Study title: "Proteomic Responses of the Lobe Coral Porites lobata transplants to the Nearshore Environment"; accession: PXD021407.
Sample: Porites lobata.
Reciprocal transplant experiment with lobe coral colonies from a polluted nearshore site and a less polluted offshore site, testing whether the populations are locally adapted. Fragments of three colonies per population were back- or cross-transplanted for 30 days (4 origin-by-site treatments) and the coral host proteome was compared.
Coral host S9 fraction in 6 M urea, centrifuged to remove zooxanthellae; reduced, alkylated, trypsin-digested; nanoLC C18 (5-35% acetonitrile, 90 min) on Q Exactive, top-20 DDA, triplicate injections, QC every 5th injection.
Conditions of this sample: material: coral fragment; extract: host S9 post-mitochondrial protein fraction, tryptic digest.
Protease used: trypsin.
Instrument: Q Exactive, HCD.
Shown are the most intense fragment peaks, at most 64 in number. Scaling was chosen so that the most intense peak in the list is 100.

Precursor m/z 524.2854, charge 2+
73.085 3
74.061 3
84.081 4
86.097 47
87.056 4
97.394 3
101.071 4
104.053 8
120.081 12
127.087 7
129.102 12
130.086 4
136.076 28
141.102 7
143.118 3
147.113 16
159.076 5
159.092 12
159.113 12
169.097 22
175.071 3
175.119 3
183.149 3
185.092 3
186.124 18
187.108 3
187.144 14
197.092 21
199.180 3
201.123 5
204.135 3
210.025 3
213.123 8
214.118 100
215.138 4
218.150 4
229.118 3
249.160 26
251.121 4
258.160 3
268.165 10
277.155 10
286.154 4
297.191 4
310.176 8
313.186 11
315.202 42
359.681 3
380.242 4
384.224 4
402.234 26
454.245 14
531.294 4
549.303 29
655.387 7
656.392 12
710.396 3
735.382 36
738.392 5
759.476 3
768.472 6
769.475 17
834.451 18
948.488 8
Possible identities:
* VNVWFSPAK, probability 0.99
Mods: none | Chemical formula: C51H74N12O12 | Calculated monoisotopic mass: 1046.5549 Da | Intensity explained: 59% | Cleavages seen: 8 of 8 | Source protein: Uncharacterized protein (PLOB_00003741, A0ABN8Q9H8) | Residues: 145-153 | Organism: Porites lobata | Precursor neutral mass: 1046.556 Da
Peak annotations: 147.11 is y1 +K; 218.15 is y2 +A; 315.20 is y3 +P; 402.23 is y4 +S; 549.30 is y5 +F; 735.38 is y6 +W; 834.45 is y7 +V; 948.49 is y8 +N; 214.12 is b2 +VN; 313.19 is b3 +V; 129.10 is y1-H2O; 130.09 is y1-NH3; 201.12 is y2-NH3; 297.19 is y3-H2O; 384.22 is y4-H2O; 531.29 is y5-H2O; 359.68 is y6-NH3++; 197.09 is b2-NH3; 186.12 is a2; 141.10 is int PA-CO; 169.10 is int PA; 185.09 is int SP; 258.16 is int VW-CO; 286.15 is int VW; 84.08 is imm(K-NH3); 87.06 is imm(N); 120.08 is imm(F); 159.09 is imm(W)